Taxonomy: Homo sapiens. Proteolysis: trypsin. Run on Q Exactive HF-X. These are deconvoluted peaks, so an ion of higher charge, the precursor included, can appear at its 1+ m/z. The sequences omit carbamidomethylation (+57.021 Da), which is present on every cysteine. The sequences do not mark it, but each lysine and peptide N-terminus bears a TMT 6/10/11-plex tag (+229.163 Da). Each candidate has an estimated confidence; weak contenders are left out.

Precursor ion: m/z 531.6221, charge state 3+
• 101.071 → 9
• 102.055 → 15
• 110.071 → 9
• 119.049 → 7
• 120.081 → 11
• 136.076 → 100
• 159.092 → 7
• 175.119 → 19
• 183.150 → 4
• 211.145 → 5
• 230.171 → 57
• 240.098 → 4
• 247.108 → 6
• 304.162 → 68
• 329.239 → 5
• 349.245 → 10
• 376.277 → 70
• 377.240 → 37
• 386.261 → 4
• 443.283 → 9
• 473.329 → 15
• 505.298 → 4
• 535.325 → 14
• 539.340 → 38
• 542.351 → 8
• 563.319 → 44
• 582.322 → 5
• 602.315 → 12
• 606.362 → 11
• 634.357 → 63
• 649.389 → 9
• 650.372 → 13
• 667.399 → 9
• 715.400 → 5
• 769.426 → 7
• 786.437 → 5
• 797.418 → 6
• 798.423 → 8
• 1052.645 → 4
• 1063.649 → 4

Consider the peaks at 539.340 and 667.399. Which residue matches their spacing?
The residue matching the gap of 128.059 is glutamine (Q), residue mass 128.059.

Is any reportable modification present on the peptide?
No, none.

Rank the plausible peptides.
FWAYEQYK, firm

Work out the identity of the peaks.
101.07 is imm Q, 102.06 is imm E, 120.08 is imm F, 136.08 is imm Y, 159.09 is imm W, 230.17 is tag ion, 349.25 is a1, 376.28 is y1, 377.24 is b1, 535.33 is a2, 539.34 is y2, 563.32 is b2, 606.36 is a3, 634.36 is b3, 649.39 is y3-H2O, 650.37 is y3-NH3, 667.40 is y3, 769.43 is a4, 797.42 is b4

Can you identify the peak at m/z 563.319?
Assignment for m/z 563.319: b2, i.e. the first 2 residues (FW), charge 1+.

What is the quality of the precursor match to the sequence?
Calculated m/z: 531.6220; error: +0.3 ppm.

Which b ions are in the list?
b1, b2, b3 and b4.

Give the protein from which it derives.
Mitochondrial adenyl nucleotide antiporter SLC25A24 (SLC25A24, Q6NUK1), residues 269 to 276.